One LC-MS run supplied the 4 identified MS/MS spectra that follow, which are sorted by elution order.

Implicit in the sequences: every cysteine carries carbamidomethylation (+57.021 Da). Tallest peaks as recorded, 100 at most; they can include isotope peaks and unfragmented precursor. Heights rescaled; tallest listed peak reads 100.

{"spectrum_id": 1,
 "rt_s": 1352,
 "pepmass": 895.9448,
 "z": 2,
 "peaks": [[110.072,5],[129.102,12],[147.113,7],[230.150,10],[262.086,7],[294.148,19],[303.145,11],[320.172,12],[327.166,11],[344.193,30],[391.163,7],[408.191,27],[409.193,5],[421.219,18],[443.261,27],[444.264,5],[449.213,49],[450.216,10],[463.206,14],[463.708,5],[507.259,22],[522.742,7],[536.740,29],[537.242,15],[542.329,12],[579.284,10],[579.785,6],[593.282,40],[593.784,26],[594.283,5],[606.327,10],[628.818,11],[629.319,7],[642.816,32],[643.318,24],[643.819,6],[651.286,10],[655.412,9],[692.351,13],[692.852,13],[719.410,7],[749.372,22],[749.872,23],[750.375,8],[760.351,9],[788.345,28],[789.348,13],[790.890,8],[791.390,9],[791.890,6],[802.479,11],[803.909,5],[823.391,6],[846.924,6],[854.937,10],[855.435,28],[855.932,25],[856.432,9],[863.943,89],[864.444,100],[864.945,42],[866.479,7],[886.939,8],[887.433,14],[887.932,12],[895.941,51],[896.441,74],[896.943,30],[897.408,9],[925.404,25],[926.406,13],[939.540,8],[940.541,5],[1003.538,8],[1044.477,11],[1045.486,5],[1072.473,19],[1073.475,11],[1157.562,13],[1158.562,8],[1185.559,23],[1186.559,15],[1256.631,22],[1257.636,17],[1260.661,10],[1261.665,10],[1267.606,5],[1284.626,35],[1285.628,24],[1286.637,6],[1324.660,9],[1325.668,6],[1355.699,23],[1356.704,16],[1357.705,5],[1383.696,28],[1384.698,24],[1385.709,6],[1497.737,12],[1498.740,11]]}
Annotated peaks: 110.07 (immonium H) | 129.10 (y1-H2O) | 147.11 (y1) | 230.15 (y2-CH4SO) | 262.09 (internal NM[+15.9949]) | 294.15 (y2) | 303.15 (b2-NH3) | 320.17 (b2) | 344.19 (y3-CH4SO) | 391.16 (y3-NH3) | 408.19 (y3) | 409.19 (y3 13C) | 421.22 (a3) | 443.26 (y4-CH4SO) | 444.26 (y4-CH4SO 13C) | 449.21 (b3) | 450.22 (b3 13C) | 463.21 (b6(2+)) | 463.71 (b6(2+) 13C) | 507.26 (y4) | 536.74 (b7(2+)) | 537.24 (b7(2+) 13C) | 542.33 (y5-CH4SO) | 593.28 (b8(2+)) | 593.78 (b8(2+) 13C) | 594.28 (b8(2+) 13C2) | 606.33 (y5) | 642.82 (b9(2+)) | 643.32 (b9(2+) 13C) | 643.82 (b9(2+) 13C2) | 651.29 (b4) | 655.41 (y6-CH4SO) | 692.35 (b10(2+)) | 692.85 (b10(2+) 13C) | 719.41 (y6) | 749.37 (b11(2+)) | 749.87 (b11(2+) 13C) | 750.38 (b11(2+) 13C2) | 760.35 (a5) | 788.35 (b5) | 789.35 (b5 13C) | 802.48 (y7-CH4SO) | 863.94 (parent-CH4SO(2+)) | 864.44 (parent-CH4SO(2+) 13C) | 864.95 (parent-CH4SO(2+) 13C2) | 866.48 (y7) | 886.94 (parent-H2O(2+)) | 887.43 (parent-NH3(2+)) | 887.93 (parent-NH3(2+) 13C) | 895.94 (parent(2+)) | 896.44 (parent(2+) 13C) | 896.94 (parent(2+) 13C2) | 897.41 (a6) | 925.40 (b6) | 926.41 (b6 13C) | 939.54 (y8-CH4SO) | 940.54 (y8-CH4SO 13C) | 1003.54 (y8) | 1044.48 (a7) | 1045.49 (a7 13C) | 1072.47 (b7) | 1073.48 (b7 13C) | 1157.56 (a8) | 1158.56 (a8 13C) | 1185.56 (b8) | 1186.56 (b8 13C) | 1256.63 (a9) | 1257.64 (a9 13C) | 1267.61 (b9-NH3) | 1284.63 (b9) | 1285.63 (b9 13C) | 1286.64 (b9 13C2) | 1355.70 (a10) | 1356.70 (a10 13C) | 1357.71 (a10 13C2) | 1383.70 (b10) | 1384.70 (b10 13C) | 1385.71 (b10 13C2) | 1497.74 (b11) | 1498.74 (b11 13C)
Top candidate: YREW[+15.9949]HHFLVVNM[+15.9949]K
Est. probability: 0.90

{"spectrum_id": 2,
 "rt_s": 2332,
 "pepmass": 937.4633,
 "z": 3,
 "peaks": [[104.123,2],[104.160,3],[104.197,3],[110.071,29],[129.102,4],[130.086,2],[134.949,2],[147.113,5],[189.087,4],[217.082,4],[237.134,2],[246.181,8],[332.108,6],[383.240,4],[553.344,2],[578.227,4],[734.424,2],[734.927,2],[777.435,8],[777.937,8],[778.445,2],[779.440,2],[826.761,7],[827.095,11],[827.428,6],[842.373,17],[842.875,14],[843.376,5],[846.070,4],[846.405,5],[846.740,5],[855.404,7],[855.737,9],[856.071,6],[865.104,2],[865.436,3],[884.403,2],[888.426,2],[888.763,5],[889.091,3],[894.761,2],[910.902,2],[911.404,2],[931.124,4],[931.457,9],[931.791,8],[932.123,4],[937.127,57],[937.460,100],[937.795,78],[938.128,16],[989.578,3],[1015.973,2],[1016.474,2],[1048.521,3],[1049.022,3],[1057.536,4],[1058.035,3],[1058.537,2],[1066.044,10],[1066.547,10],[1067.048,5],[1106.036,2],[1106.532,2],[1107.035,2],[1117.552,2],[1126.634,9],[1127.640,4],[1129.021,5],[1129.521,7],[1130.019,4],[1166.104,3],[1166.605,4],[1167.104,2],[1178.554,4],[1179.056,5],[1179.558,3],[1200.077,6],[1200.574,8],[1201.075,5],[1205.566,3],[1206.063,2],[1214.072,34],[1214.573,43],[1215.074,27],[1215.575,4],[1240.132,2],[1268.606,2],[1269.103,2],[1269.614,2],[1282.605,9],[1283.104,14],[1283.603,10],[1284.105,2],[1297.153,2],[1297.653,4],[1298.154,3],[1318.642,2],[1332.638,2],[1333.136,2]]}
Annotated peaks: 110.07 (immonium H) | 129.10 (y1-H2O) | 130.09 (y1-NH3) | 147.11 (y1) | 189.09 (a2) | 217.08 (b2) | 237.13 (internal HV) | 246.18 (y2) | 332.11 (b3) | 383.24 (y3) | 553.34 (y5) | 578.23 (internal PAYMD) | 777.44 (y13(2+)) | 777.94 (y13(2+) 13C) | 778.45 (y13(2+) 13C2) | 779.44 (y7) | 826.76 (y21(3+)) | 827.10 (y21(3+) 13C) | 827.43 (y21(3+) 13C2) | 842.37 (b14(2+)) | 842.88 (b14(2+) 13C) | 843.38 (b14(2+) 13C2) | 865.10 (y22(3+)) | 865.44 (y22(3+) 13C) | 910.90 (b15(2+)) | 911.40 (b15(2+) 13C) | 931.12 (parent-H2O(3+)) | 931.46 (parent-NH3(3+)) | 931.79 (parent-NH3(3+) 13C) | 932.12 (parent-NH3(3+) 13C2) | 937.13 (parent(3+)) | 937.46 (parent(3+) 13C) | 937.80 (parent(3+) 13C2) | 938.13 (parent(3+) 13C3) | 989.58 (y9) | 1015.97 (b17(2+)) | 1016.47 (b17(2+) 13C) | 1057.54 (y18-NH3(2+)) | 1058.04 (y18-NH3(2+) 13C) | 1058.54 (y18-NH3(2+) 13C2) | 1066.04 (y18(2+)) | 1066.55 (y18(2+) 13C) | 1067.05 (y18(2+) 13C2) | 1126.63 (y10) | 1127.64 (y10 13C) | 1129.02 (b19(2+)) | 1129.52 (b19(2+) 13C) | 1130.02 (b19(2+) 13C2) | 1166.10 (y20(2+)) | 1166.61 (y20(2+) 13C) | 1167.10 (y20(2+) 13C2) | 1178.55 (b20(2+)) | 1179.06 (b20(2+) 13C) | 1179.56 (b20(2+) 13C2) | 1205.57 (b21-NH3(2+)) | 1206.06 (b21-NH3(2+) 13C) | 1214.07 (b21(2+)) | 1214.57 (b21(2+) 13C) | 1215.07 (b21(2+) 13C2) | 1215.58 (b21(2+) 13C3) | 1282.61 (b22(2+)) | 1283.10 (b22(2+) 13C) | 1283.60 (b22(2+) 13C2) | 1284.11 (b22(2+) 13C3) | 1297.15 (y22(2+)) | 1297.65 (y22(2+) 13C) | 1298.15 (y22(2+) 13C2)
Top candidate: SEDFSLPAYMDRRDHPLPEVAHVK at M+1
Est. probability: 0.99

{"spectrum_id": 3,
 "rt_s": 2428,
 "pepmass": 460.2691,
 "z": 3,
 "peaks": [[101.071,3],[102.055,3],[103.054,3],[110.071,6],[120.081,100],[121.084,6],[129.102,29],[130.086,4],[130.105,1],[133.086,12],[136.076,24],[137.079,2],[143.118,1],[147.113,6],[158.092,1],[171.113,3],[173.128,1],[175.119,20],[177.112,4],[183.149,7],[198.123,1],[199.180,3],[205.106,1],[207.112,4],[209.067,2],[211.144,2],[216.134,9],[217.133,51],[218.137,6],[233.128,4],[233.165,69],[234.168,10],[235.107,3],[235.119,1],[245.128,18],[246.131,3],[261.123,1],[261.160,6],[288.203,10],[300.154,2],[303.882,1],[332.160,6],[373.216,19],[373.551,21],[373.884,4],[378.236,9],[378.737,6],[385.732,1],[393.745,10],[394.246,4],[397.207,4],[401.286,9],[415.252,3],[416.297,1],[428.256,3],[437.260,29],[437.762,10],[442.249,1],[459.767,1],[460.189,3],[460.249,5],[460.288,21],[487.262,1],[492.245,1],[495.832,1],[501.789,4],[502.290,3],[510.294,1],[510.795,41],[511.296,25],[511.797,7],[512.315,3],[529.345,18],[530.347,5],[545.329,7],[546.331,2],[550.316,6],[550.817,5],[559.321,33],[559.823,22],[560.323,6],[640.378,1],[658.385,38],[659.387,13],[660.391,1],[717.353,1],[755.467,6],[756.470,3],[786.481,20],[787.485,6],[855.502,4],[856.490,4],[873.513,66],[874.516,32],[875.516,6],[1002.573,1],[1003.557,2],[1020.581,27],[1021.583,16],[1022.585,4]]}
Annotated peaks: 101.07 (immonium Q) | 102.06 (immonium E) | 120.08 (immonium F) | 121.08 (immonium F 13C) | 158.09 (y1-NH3) | 175.12 (y1) | 183.15 (internal IP-CO) | 198.12 (internal SK-H2O) | 207.11 (internal FS-CO) | 211.14 (internal IP) | 216.13 (internal SK) | 217.13 (internal PF-CO) | 218.14 (internal PF-CO 13C) | 233.17 (a2) | 234.17 (a2 13C) | 235.11 (internal FS) | 245.13 (internal PF) | 246.13 (internal PF 13C) | 261.16 (b2) | 288.20 (y2) | 332.16 (internal PFS) | 373.22 (y9(3+)) | 373.55 (y9(3+) 13C) | 373.88 (y9(3+) 13C2) | 393.75 (y6(2+)) | 394.25 (y6(2+) 13C) | 401.29 (y3) | 428.26 (y7-H2O(2+)) | 437.26 (y7(2+)) | 437.76 (y7(2+) 13C) | 492.25 (internal FSKE) | 501.79 (y8-H2O(2+)) | 502.29 (y8-H2O(2+) 13C) | 510.80 (y8(2+)) | 511.30 (y8(2+) 13C) | 511.80 (y8(2+) 13C2) | 512.32 (y4-NH3) | 529.35 (y4) | 530.35 (y4 13C) | 550.32 (y9-H2O(2+)) | 550.82 (y9-H2O(2+) 13C) | 559.32 (y9(2+)) | 559.82 (y9(2+) 13C) | 560.32 (y9(2+) 13C2) | 640.38 (y5-H2O) | 658.39 (y5) | 659.39 (y5 13C) | 660.39 (y5 13C2) | 717.35 (internal PFSKEQ) | 786.48 (y6) | 787.49 (y6 13C) | 855.50 (y7-H2O) | 856.49 (y7-NH3) | 873.51 (y7) | 874.52 (y7 13C) | 875.52 (y7 13C2) | 1002.57 (y8-H2O) | 1003.56 (y8-NH3) | 1020.58 (y8) | 1021.58 (y8 13C) | 1022.59 (y8 13C2)
Top candidate: FIPFSKEQLLR at M+1
Est. probability: 0.99

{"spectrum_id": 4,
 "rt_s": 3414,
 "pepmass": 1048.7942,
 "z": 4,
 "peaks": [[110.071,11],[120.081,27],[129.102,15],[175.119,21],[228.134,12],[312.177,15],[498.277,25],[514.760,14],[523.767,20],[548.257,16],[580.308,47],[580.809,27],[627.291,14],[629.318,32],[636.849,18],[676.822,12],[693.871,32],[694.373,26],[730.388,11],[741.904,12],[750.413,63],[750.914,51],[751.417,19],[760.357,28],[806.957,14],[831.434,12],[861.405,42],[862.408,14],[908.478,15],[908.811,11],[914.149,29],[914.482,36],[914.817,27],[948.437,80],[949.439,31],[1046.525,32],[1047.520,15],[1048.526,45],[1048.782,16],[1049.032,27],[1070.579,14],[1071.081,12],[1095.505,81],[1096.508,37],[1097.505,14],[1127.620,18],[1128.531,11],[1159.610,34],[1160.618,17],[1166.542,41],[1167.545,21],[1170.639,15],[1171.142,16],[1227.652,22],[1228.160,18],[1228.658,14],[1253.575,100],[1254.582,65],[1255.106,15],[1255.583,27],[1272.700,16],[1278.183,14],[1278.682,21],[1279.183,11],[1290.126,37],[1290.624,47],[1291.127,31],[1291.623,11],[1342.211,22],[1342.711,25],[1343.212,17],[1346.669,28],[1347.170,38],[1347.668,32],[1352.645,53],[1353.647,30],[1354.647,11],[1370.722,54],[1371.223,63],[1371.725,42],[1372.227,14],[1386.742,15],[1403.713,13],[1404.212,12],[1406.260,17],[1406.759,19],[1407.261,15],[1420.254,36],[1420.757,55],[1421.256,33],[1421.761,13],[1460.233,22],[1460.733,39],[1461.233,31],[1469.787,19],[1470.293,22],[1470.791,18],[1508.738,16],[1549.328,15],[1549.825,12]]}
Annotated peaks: 110.07 (immonium H) | 120.08 (immonium F) | 175.12 (y1) | 228.13 (internal NL) | 312.18 (y2) | 498.28 (y4) | 514.76 (b9-H2O(2+)) | 523.77 (b9(2+)) | 548.26 (y9(2+)) | 580.31 (b10(2+)) | 580.81 (b10(2+) 13C) | 627.29 (y11(2+)) | 629.32 (y5) | 636.85 (b11(2+)) | 676.82 (y12(2+)) | 693.87 (b12(2+)) | 694.37 (b12(2+) 13C) | 730.39 (b6) | 741.90 (b13-NH3(2+)) | 750.41 (b13(2+)) | 750.91 (b13(2+) 13C) | 751.42 (b13(2+) 13C2) | 760.36 (y6) | 806.96 (b14(2+)) | 831.43 (b7) | 861.41 (y7) | 862.41 (y7 13C) | 914.15 (b25(3+)) | 914.48 (b25(3+) 13C) | 914.82 (b25(3+) 13C2) | 948.44 (y8) | 949.44 (y8 13C) | 1046.53 (b9) | 1047.52 (b9 13C) | 1070.58 (b19(2+)) | 1071.08 (b19(2+) 13C) | 1095.51 (y9) | 1096.51 (y9 13C) | 1097.51 (y9 13C2) | 1159.61 (b10) | 1160.62 (b10 13C) | 1166.54 (y10) | 1167.55 (y10 13C) | 1170.64 (b21(2+)) | 1171.14 (b21(2+) 13C) | 1227.65 (b22(2+)) | 1228.16 (b22(2+) 13C) | 1228.66 (b22(2+) 13C2) | 1253.58 (y11) | 1254.58 (y11 13C) | 1255.58 (y11 13C2) | 1272.70 (b11) | 1278.18 (b23(2+)) | 1278.68 (b23(2+) 13C) | 1279.18 (b23(2+) 13C2) | 1290.13 (y24(2+)) | 1290.62 (y24(2+) 13C) | 1291.13 (y24(2+) 13C2) | 1291.62 (y24(2+) 13C3) | 1342.21 (b24(2+)) | 1342.71 (b24(2+) 13C) | 1343.21 (b24(2+) 13C2) | 1346.67 (y25(2+)) | 1347.17 (y25(2+) 13C) | 1347.67 (y25(2+) 13C2) | 1352.65 (y12) | 1353.65 (y12 13C) | 1354.65 (y12 13C2) | 1370.72 (b25(2+)) | 1371.22 (b25(2+) 13C) | 1371.73 (b25(2+) 13C2) | 1372.23 (b25(2+) 13C3) | 1386.74 (b12) | 1420.25 (b26(2+)) | 1420.76 (b26(2+) 13C) | 1421.26 (b26(2+) 13C2) | 1421.76 (b26(2+) 13C3) | 1460.23 (y27(2+)) | 1460.73 (y27(2+) 13C) | 1461.23 (y27(2+) 13C2) | 1469.79 (b27(2+)) | 1470.29 (b27(2+) 13C) | 1470.79 (b27(2+) 13C2) | 1508.74 (y14)
Top candidate: ERFSPLTTNLINLLAENGRLSNTQGVVSAFSTMMSVHR at M+1
Est. probability: 0.99

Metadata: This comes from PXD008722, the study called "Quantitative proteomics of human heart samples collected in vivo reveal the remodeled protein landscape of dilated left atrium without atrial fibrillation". Sample source (organism): Homo sapiens. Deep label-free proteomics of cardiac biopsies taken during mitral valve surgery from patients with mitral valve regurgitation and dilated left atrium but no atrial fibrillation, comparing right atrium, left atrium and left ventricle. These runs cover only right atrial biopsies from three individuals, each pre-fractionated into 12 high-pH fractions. Conditions of this sample: material: right atrium biopsy; clinical group: mitral valve regurgitation; fraction: 6. The digestion used trypsin. Fragmentation: HCD; instrument: Q Exactive.